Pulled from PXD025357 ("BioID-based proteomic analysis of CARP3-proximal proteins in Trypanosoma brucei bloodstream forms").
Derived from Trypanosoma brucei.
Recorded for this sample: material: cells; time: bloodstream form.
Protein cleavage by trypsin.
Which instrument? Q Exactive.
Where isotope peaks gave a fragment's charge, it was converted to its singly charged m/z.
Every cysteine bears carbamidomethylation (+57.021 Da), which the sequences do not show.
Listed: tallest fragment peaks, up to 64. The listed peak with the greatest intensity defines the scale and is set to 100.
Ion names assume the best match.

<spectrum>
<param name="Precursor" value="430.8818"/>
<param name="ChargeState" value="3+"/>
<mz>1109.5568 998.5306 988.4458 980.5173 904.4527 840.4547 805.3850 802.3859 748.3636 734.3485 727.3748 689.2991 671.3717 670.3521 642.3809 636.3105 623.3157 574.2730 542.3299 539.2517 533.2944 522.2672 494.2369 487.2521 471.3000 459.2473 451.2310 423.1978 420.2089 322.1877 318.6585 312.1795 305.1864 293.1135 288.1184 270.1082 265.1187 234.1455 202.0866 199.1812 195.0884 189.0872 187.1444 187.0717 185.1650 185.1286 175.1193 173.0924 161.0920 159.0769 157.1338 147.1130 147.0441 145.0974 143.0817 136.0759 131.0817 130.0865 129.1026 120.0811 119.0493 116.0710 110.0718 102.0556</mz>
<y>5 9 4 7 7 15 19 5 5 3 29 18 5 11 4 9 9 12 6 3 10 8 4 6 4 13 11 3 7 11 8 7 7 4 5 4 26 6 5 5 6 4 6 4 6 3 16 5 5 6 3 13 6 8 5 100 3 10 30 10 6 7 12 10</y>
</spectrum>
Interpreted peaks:
ion	m/z
y1 +K	147.1130
y2 +S	234.1455
y4 +DA	420.2089
y5 +I	533.2944
y6 +H	670.3521
y7 +G	727.3748
y8 +L	840.4547
y10 +GT	998.5306
b2 +YE	293.1135
y1-18	129.1026
y1-17	130.0865
y10-18	980.5173
y11-18	1109.5568
a2	265.1187
int(GT-28)	131.0817
int(GT)	159.0769
int(EG)	187.0717
int(GH)	195.0884
int(EGT-18)	270.1082
int(EGT)	288.1184
int(GHID)	423.1978
imm. E	102.0556
imm. H	110.0718
imm. Y	136.0759
Proposed sequence: YEGTLGHIDASK [high]
Modifications: none
Chemical formula: C56H87N15O20
Calculated mass: 1289.6252 Da
Mass error: -1.2 ppm
Cleavages seen: 8 of 11
Protein match: Uncharacterized protein (Tb11.03.0530, Q387J6)
Observed mass: 1289.624 Da
Order not shown by the fragments: Y1-E2, G3-T4, D9-A10